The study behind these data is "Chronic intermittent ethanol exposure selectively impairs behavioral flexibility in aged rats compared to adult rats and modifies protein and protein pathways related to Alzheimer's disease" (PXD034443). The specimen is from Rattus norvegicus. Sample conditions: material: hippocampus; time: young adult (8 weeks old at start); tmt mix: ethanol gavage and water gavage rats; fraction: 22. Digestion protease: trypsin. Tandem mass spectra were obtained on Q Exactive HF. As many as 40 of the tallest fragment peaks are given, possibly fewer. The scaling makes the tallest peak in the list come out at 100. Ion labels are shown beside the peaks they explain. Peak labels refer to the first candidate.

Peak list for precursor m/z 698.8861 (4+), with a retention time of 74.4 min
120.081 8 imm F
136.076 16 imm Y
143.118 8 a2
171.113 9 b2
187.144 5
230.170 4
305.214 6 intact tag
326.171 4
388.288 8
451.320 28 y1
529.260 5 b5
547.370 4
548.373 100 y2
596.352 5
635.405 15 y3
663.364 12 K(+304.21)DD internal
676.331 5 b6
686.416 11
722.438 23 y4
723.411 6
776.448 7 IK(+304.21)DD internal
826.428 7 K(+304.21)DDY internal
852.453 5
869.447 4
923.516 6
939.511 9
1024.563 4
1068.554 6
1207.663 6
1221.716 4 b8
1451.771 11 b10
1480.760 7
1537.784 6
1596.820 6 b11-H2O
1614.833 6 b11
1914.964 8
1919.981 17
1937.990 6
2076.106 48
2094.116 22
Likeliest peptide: VAEQTFIK(+304.21)DDYLETLSSPK(+304.21)
Assignment confidence: 99%
Also possible: -
Mods: a TMTpro tag on K8 and a TMTpro tag on K19; Intensity explained: 58%; Residues whose order the peaks leave open: V1-A2, E3-T5, I7-K8, L12-L15